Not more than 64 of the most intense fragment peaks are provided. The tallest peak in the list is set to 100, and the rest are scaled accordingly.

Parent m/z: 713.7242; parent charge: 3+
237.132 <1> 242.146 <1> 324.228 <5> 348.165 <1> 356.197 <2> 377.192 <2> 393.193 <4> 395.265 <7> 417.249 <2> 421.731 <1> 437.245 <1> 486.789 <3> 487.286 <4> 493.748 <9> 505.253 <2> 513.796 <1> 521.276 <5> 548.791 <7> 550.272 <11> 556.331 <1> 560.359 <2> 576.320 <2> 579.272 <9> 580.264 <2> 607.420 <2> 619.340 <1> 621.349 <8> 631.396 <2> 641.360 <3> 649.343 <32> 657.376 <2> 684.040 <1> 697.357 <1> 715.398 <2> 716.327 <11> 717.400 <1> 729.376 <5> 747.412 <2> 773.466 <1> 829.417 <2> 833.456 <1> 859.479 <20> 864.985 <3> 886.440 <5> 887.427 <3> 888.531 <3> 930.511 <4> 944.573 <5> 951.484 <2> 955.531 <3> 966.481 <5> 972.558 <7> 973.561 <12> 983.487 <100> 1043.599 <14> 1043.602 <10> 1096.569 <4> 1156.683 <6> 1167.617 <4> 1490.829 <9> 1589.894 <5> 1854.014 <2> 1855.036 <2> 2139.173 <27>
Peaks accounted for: 324.228 (int(PLI)), 393.193 (y3), 395.265 (int(PLIA)), 421.731 (b8-NH3++), 486.789 (b9++), 513.796 (b10-NH3++), 548.791 (y9++), 550.272 (b5), 579.272 (y4), 621.349 (a6), 649.343 (b6), 716.327 (y5), 729.376 (b7-NH3), 829.417 (y6), 859.479 (b8), 864.985 (b16-H2O++), 886.440 (y7), 930.511 (b17-H2O++), 944.573 (a9), 955.531 (b9-NH3), 972.558 (b9), 983.487 (y8), 1043.599 (b10), 1096.569 (y9), 1156.683 (b11), 1167.617 (y10), 1490.829 (y13), 1589.894 (y14), 1855.036 (y16), 2139.173 (precursor)
Top candidate: GNIQHVPLIALPGLHWMSR
Confidence: confident, 99%
PTMs: none | Molecular formula: C98H155N29O23S | Monoisotopic mass: 2138.1571 Da | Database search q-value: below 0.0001 | Protein: Glucans biosynthesis glucosyltransferase H (opgH, B8GX72) | Residues: 392-410 | Measured neutral mass: 2138.151 Da | Residues the ladder does not order: G1-I3, Q4-H5, P7-L8, M17-R19

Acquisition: Species of origin: Caulobacter vibrioides NA1000. Sample details: strain: NA1000; material: whole cells. Peptides were produced with trypsin as the protease. The measurements were made on timsTOF Pro.